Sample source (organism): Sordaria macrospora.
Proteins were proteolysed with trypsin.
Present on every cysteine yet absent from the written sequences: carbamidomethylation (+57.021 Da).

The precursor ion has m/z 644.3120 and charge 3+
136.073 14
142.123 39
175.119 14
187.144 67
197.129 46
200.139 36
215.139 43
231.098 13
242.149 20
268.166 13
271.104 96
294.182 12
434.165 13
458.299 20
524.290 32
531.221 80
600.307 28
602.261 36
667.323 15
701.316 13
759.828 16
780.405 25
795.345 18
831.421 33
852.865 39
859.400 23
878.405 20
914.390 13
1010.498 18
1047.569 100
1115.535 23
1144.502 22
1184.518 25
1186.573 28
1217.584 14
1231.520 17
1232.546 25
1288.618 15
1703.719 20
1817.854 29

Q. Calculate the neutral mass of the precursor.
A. Subtract 1.00728 from the m/z and multiply the result by 3: 1929.914 Da.

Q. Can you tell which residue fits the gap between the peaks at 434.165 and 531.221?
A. The gap equals 97.056 and corresponds to proline (P), which has a residue mass of 97.053.

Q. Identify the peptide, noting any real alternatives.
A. ITATEALSHEYLAPYHD
Estimated confidence: almost certain
Next best: n/a

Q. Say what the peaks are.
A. 271.10: y2, 434.17: y3, 531.22: y4, 602.26: y5, 878.41: y7, 1144.50: y9, 1231.52: y10, 1817.85: y16, 215.14: b2, 197.13: b2-H2O, 268.17: b3-H2O, 187.14: a2, 231.10: internal TE

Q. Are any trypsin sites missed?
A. The peptide contains none.

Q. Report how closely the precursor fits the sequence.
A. Using the theoretical m/z of 644.3109, one obtains an error of +1.7 ppm.

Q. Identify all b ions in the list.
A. b2.

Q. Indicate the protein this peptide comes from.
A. Mitogen-activated protein kinase (SMACR_09127, A0A8S8ZEY7), residues 288 to 304.